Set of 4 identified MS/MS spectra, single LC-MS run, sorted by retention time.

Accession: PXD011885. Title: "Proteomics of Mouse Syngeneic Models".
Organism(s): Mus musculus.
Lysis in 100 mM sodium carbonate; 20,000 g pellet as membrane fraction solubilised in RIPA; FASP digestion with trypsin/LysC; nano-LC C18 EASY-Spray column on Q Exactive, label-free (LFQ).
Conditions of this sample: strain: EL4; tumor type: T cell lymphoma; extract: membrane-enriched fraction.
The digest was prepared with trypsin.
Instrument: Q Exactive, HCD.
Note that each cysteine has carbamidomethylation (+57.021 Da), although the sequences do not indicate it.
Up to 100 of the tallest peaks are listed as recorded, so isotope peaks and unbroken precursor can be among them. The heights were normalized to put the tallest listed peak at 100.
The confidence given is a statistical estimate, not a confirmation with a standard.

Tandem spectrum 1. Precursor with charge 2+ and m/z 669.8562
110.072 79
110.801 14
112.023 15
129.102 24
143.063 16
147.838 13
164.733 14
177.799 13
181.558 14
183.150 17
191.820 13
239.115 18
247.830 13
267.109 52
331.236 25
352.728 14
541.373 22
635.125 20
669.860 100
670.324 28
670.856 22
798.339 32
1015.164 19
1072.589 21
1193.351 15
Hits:
1. HEQTSSQPIIAK (confidence 0.90)
Mods: none; Molecular formula: C57H95N17O20; Theoretical neutral mass: 1337.6939 Da; Share of listed intensity explained: 59%; Residues whose order the peaks leave open: H1-E2, Q3-Q7, P8-I9, I10-K12
Annotation: imm. H at 110.072, y1-18 at 129.102, a2 at 239.115, b2 at 267.109, y3 at 331.236, y5 at 541.373, parent^2+ at 669.860, b7 at 798.339, y10 at 1072.589

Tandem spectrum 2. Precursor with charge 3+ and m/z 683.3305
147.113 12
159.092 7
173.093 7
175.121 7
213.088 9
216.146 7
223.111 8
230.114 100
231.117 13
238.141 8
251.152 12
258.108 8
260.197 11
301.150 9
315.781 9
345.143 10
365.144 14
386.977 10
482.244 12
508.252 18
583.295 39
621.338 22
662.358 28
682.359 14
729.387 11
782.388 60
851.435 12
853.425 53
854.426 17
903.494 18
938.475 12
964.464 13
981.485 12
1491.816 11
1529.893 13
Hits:
1. LHEQLTESEQAAQCYIK (confidence 0.99)
Mods: only the fixed ones; Molecular formula: C87H138N24O31S; Theoretical neutral mass: 2046.9681 Da; Share of listed intensity explained: 66%; Residues whose order the peaks leave open: L1-H2, E3-Q4, T6-E7, S8-E9, A12-Q13, C14-Y15
Annotation: y1 at 147.113, internal EQ-28 at 230.114, internal EQ-28 isotope at 231.117, b2 at 251.152, internal EQ at 258.108, y2 at 260.197, internal SEQ at 345.143, b4 at 508.252, y4 at 583.295, b5 at 621.338, y6 at 782.388, b7 at 851.435, y7 at 853.425, y7 isotope at 854.426, y8-17 at 964.464, y8 at 981.485

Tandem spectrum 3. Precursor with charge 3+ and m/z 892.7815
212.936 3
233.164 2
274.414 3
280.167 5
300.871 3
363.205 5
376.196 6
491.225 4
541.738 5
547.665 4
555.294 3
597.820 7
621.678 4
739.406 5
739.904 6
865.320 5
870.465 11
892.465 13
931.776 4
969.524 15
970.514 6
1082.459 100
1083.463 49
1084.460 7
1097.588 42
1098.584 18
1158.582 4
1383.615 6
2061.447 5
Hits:
1. FILMHEVVQPVTTVPSFMEDNSR (confidence 0.90)
Mods: none; Molecular formula: C119H186N30O36S2; Theoretical neutral mass: 2675.3087 Da; Share of listed intensity explained: 81%; Residues whose order the peaks leave open: F1-V7, T12-V14, P15-E19, N21-R23
Annotation: a2 at 233.164, y3 at 376.196, y4 at 491.225, y9^2+ at 541.738, b10^2+ at 597.820, b13-18^2+ at 739.406, b13-17^2+ at 739.904, b7 at 870.465, b8 at 969.524, y9 at 1082.459, y9 isotope at 1083.463, y9 2nd isotope at 1084.460, b9 at 1097.588, b9 isotope at 1098.584, y12 at 1383.615

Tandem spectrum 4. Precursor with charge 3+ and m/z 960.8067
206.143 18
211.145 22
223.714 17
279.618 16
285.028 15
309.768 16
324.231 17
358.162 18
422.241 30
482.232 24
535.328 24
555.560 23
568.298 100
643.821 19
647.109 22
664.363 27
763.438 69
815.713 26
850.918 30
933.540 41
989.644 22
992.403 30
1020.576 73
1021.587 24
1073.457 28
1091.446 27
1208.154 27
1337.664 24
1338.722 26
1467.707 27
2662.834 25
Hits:
1. QSSLTMDGGDVPLLEDMASGIVELFQK (confidence 0.90)
Mods: none; Molecular formula: C124H202N30O44S2; Theoretical neutral mass: 2879.3933 Da; Share of listed intensity explained: 58%; Residues whose order the peaks leave open: Q1-D10, V11-E15, D16-A18, G20-I21, F25-K27
Annotation: internal PL at 211.145, internal PLL at 324.231, internal LED at 358.162, y3 at 422.241, y4 at 535.328, internal PLLED at 568.298, y5 at 664.363, y6 at 763.438, y8 at 933.540, b10 at 992.403, y9 at 1020.576, y9 isotope at 1021.587, b11-18 at 1073.457, y12 at 1337.664